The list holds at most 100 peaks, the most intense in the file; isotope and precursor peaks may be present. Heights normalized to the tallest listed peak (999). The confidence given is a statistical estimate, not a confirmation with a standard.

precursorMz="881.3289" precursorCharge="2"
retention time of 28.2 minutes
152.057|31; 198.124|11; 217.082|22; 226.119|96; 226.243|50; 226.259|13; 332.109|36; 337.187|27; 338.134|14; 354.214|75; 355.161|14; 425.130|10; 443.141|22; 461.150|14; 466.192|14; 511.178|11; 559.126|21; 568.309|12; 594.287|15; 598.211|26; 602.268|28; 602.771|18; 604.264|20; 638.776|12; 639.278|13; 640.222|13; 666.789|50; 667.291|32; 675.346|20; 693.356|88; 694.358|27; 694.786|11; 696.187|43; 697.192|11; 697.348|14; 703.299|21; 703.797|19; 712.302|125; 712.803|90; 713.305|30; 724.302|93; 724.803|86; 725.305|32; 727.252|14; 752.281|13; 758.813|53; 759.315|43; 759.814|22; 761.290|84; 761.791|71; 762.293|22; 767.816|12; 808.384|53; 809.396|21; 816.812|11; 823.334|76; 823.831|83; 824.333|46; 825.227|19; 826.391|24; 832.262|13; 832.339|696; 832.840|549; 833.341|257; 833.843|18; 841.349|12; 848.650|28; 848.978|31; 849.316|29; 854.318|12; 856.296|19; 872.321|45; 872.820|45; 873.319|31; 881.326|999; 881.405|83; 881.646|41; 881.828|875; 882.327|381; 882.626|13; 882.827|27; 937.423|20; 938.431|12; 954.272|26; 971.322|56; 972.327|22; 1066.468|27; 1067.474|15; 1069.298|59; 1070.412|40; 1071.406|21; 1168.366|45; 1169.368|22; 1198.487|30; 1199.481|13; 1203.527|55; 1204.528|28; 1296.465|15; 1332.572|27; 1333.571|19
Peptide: [-17.0265]-QEPQKVDEEHEDS[+79.9663]E, 0.99
Mods: cyclisation to pyroglutamate on the N-terminus and phosphorylation on S13
Calculated monoisotopic mass: 1760.6414 Da
Precursor error: +1.0 ppm
Matched intensity: 88%
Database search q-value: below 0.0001
Observed mass: 1760.643 Da
Fragment ions:
- 198.124: internal PQ-CO
- 217.082: y2-H3PO4
- 226.119: internal PQ
- 332.109: y3-H3PO4
- 338.134: b3
- 354.214: internal PQK
- 355.161: internal EPQ
- 461.150: y4-H3PO4
- 466.192: b4
- 511.178: internal DEEH
- 559.126: y4
- 568.309: internal PQKVD
- 594.287: b5
- 598.211: y5-H3PO4
- 602.268: b10++
- 602.771: b10++ 13C
- 640.222: y10-NH3++
- 666.789: b11++
- 667.291: b11++ 13C
- 675.346: b6-H2O
- 693.356: b6
- 694.358: b6 13C
- 696.187: y5
- 697.192: y5 13C
- 697.348: internal PQKVDE
- 712.302: y12-H3PO4++
- 712.803: y12-H3PO4++ 13C
- 713.305: y12-H3PO4++ 13C2
- 724.302: b12++
- 724.803: b12++ 13C
- 725.305: b12++ 13C2
- 727.252: y6-H3PO4
- 752.281: y12-H2O++
- 758.813: b13-H3PO4++
- 759.315: b13-H3PO4++ 13C
- 759.814: b13-H3PO4++ 13C2
- 761.290: y12++
- 761.791: y12++ 13C
- 762.293: y12++ 13C2
- 808.384: b7
- 816.812: y13-H2O++
- 825.227: y6
- 832.339: prec-H3PO4++
- 832.840: prec-H3PO4++ 13C
- 833.341: prec-H3PO4++ 13C2
- 833.843: prec-H3PO4++ 13C3
- 856.296: y7-H3PO4
- 872.321: prec-H2O++
- 872.820: prec-H2O++ 13C
- 873.319: prec-H2O++ 13C2
- 881.326: prec++
- 881.828: prec++ 13C
- 882.327: prec++ 13C2
- 882.827: prec++ 13C3
- 937.423: b8
- 938.431: b8 13C
- 954.272: y7
- 971.322: y8-H3PO4
- 972.327: y8-H3PO4 13C
- 1066.468: b9
- 1067.474: b9 13C
- 1069.298: y8
- 1168.366: y9
- 1169.368: y9 13C
- 1198.487: y10-H3PO4
- 1199.481: y10-H3PO4 13C
- 1203.527: b10
- 1204.528: b10 13C
- 1296.465: y10
- 1332.572: b11
- 1333.571: b11 13C

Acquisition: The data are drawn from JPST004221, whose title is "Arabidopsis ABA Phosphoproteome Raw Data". The origin of the sample is Arabidopsis thaliana. Sample details: strain: Col-0; genotype: wild type; material: root; treatment: abscisic acid (ABA); dose: 50 µM; time: 0 min; extract: phosphopeptide enrichment (HAMMOC). Protease: trypsin. These are HCD spectra acquired on Q Exactive.